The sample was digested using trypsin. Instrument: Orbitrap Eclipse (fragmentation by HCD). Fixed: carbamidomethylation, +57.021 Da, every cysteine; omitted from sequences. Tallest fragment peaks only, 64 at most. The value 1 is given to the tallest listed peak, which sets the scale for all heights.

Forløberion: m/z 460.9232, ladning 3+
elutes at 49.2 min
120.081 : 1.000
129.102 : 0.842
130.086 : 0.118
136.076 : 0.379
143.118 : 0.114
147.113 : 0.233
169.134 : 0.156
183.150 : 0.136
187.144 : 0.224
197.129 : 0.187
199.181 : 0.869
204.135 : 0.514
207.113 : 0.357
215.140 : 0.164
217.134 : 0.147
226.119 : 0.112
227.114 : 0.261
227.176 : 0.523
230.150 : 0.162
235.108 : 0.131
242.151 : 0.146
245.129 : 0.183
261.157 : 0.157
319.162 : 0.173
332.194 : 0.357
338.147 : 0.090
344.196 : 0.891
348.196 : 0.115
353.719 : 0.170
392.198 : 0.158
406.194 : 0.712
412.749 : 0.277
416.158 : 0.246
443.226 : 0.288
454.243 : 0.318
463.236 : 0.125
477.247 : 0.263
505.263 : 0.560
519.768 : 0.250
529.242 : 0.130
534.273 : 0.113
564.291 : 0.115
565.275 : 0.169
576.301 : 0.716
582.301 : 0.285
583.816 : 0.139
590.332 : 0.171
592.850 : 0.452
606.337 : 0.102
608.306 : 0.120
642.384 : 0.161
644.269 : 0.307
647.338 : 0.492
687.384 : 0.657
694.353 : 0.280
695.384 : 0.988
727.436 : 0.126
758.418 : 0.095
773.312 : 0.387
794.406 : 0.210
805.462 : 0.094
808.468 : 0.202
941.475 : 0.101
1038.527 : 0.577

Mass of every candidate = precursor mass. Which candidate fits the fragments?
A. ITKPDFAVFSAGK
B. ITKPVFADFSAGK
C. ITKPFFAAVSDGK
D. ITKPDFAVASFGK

Candidate C.

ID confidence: near certain, 99%
Interpreted peaks:
120.081	imm F
129.102	y(1)-H2O
130.086	y(1)-NH3
147.113	y(1)
187.144	a(2)
197.129	b(2)-H2O
204.135	y(2)
215.140	b(2)
242.151	int AAV
319.162	y(3)
392.198	int PFF
406.194	y(4)
463.236	int PFFA
505.263	y(5)
519.768	y(10)++
534.273	int PFFAA
576.301	y(6)
583.816	y(11)++
647.338	y(7)
794.406	y(8)
805.462	b(7)
941.475	y(9)
1038.527	y(10)